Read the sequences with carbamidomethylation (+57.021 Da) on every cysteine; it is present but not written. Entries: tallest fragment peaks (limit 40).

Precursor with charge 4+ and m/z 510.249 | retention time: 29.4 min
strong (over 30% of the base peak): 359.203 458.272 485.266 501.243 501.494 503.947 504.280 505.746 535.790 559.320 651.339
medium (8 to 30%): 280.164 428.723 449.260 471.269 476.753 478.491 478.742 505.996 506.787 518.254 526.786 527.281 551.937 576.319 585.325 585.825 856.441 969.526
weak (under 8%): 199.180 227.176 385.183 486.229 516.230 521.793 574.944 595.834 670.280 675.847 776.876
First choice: VGIKGKDFVM(ox)VCSDTSAAH
Confidence in the match: 45%
Close rivals: anything else 55%
Assigned peaks:
385.18: y4
486.23: y5
505.75: precursor-H2O^4+
506.00: precursor-NH3^4+
518.25: b14^3+
551.94: b15^3+
595.83: b11^2+
670.28: y7-H2O
675.85: b12^2+
776.88: b14^2+

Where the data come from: Derived from Chlamydomonas reinhardtii. Recorded for this sample: run type: fraction series; strain: UTEX 90; material: whole-cell native extract; treatment: DSSO crosslinking (0.5 mM, 1 hour); extract: size exclusion chromatography fraction of native extract; fraction: SEC fraction 16. Protein digestion was performed with chymotrypsin. Spectra from Orbitrap Fusion Lumos, fragmentation method CID.